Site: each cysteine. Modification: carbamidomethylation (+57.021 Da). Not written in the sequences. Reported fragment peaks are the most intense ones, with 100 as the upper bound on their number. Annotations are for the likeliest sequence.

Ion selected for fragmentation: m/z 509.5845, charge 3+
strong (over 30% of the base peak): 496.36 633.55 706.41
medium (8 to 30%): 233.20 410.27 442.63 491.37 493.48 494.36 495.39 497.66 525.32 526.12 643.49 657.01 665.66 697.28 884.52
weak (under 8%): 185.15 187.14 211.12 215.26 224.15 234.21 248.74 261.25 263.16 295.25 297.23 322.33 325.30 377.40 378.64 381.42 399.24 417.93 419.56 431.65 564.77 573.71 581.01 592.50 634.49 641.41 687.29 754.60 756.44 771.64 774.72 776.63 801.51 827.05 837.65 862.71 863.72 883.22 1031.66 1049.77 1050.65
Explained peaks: 263.16 y2 +FP | 399.24 y3 +K[+8.0142] | 496.36 y4 +P | 248.74 y4^2+ | 643.49 y5 +F | 322.33 y5^2+ | 771.64 y6 +Q | 641.41 b5 | 756.44 b6 +D | 884.52 b7 +Q | 442.63 b7^2+ | 1031.66 b8 +F | 564.77 b9^2+ +P | 706.41 b11^2+ +K[+8.0142]F | 381.42 y3-H2O
ID: R[+10.0083]DPDFDQFPK[+8.0142]FP [very high]
Modifications: a heavy SILAC label on R1 and a heavy SILAC label on K10 | Molecular formula: C59[13C]12H97N11[15N]6O20 | Calculated mass: 1525.7320 Da | Precursor error: -0.2 ppm | Bond coverage: 7 of 11 | Organism: Staphylococcus aureus | Stretches of unproven order: R1-F5

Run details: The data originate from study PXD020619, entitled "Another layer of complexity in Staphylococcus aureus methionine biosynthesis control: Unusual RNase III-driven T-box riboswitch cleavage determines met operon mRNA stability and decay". Sample species: Staphylococcus aureus subsp. aureus str. Newman. The study examines how a T-box riboswitch and RNase III/RNase J-mediated RNA decay control the methionine biosynthesis operon metICFE-mdh in Staphylococcus aureus. For proteomics, bacteria grown in chemically defined medium without methionine were given methionine and sampled over time, both for label-free protein quantification and for protein half-life determination by a SILAC-style heavy/light arginine and lysine medium switch. Conditions of this sample: strain: Newman; material: cells; medium: chemically defined medium without methionine; treatment: methionine addition after methionine deprivation; dose: 10 mM methionine. Digestion: trypsin. The fragment scans are low resolution (about ±0.5 m/z).